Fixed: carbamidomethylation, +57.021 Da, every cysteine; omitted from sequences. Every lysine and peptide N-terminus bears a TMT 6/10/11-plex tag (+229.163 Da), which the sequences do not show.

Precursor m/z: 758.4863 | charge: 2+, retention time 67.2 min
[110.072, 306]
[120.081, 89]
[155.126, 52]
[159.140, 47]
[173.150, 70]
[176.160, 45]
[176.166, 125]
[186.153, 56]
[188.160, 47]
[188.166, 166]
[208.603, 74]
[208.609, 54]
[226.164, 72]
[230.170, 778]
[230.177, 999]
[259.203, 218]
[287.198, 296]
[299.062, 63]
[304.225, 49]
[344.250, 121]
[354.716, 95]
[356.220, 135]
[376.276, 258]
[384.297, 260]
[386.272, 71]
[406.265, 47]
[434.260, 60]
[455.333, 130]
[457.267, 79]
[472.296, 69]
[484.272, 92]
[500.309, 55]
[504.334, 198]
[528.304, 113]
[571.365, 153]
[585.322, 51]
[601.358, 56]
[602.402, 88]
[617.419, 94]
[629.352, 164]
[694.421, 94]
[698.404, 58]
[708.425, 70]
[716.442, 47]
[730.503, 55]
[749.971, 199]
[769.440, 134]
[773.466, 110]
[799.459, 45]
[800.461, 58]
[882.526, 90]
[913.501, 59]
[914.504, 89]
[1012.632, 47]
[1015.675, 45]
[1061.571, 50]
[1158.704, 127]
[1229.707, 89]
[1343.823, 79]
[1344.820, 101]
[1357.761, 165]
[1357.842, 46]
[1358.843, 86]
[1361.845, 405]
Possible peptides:
1) RDTLALLQK (near certain, 99%)
Elemental formula: C62[13C]8H124N16[15N]2O18
Precursor error: +2.0 ppm
Bonds covered: 6 of 8
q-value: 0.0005
Organism: Homo sapiens
Precursor neutral mass: 1514.958 Da
Assignments:
[110.072, 306] n/a
[120.081, 89] n/a
[155.126, 52] n/a
[159.140, 47] n/a
[173.150, 70] n/a
[176.160, 45] n/a
[176.166, 125] n/a
[186.153, 56] n/a
[188.160, 47] n/a
[188.166, 166] n/a
[208.603, 74] n/a
[208.609, 54] n/a
[226.164, 72] n/a
[230.170, 778] intact tag
[230.177, 999] n/a
[259.203, 218] n/a
[287.198, 296] n/a
[299.062, 63] n/a
[304.225, 49] n/a
[344.250, 121] n/a
[354.716, 95] n/a
[356.220, 135] n/a
[376.276, 258] y1
[384.297, 260] n/a
[386.272, 71] b1
[406.265, 47] n/a
[434.260, 60] n/a
[455.333, 130] n/a
[457.267, 79] n/a
[472.296, 69] n/a
[484.272, 92] b2-NH3
[500.309, 55] n/a
[504.334, 198] y2
[528.304, 113] n/a
[571.365, 153] n/a
[585.322, 51] b3-NH3
[601.358, 56] n/a
[602.402, 88] n/a
[617.419, 94] y3
[629.352, 164] n/a
[694.421, 94] n/a
[698.404, 58] b4-NH3
[708.425, 70] n/a
[716.442, 47] n/a
[730.503, 55] y4
[749.971, 199] precursor-NH3(2+)
[769.440, 134] b5-NH3
[773.466, 110] n/a
[799.459, 45] n/a
[800.461, 58] n/a
[882.526, 90] b6-NH3
[913.501, 59] n/a
[914.504, 89] n/a
[1012.632, 47] b7
[1015.675, 45] y7
[1061.571, 50] n/a
[1158.704, 127] n/a
[1229.707, 89] n/a
[1343.823, 79] n/a
[1344.820, 101] n/a
[1357.761, 165] n/a
[1357.842, 46] n/a
[1358.843, 86] n/a
[1361.845, 405] n/a

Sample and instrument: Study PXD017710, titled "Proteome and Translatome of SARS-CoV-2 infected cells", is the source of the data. Biological source: Homo sapiens. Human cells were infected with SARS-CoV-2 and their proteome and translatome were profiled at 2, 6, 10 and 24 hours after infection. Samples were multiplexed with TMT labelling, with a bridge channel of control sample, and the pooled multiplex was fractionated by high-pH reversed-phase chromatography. Recorded for this sample: run type: fraction series; material: cells; fraction: 7. Digestion enzyme: trypsin. Instrument: Q Exactive HF; fragmentation: HCD.